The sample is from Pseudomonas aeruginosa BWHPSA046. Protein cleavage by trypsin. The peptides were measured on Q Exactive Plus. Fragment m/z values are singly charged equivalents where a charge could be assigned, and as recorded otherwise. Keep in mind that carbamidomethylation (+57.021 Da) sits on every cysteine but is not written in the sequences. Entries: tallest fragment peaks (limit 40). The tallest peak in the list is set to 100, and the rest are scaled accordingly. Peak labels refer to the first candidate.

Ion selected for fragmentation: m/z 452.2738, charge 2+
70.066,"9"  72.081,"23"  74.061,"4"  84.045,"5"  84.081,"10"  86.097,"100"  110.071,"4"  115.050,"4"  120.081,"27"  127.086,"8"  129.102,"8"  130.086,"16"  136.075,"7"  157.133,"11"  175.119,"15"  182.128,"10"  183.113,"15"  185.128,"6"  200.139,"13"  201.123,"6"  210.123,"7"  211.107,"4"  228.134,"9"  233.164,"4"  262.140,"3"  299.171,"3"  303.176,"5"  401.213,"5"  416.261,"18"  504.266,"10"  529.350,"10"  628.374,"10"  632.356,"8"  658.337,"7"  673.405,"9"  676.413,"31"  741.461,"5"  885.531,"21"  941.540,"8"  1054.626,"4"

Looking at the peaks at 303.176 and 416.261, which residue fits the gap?
A difference of 113.085 is observed; it matches leucine or isoleucine (L/I), residue mass 113.084.

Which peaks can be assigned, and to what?
ion	m/z
immonium L/I	86.097
y5	676.413
immonium F	120.081
immonium V	72.081
y3	416.261
y1	175.119
a2	200.139
y4	529.350
b2	228.134
b2-H2O	210.123
immonium Q-NH3	84.045
y2	303.176
b2-NH3	211.107

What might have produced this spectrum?
QVFLLQR - 0.99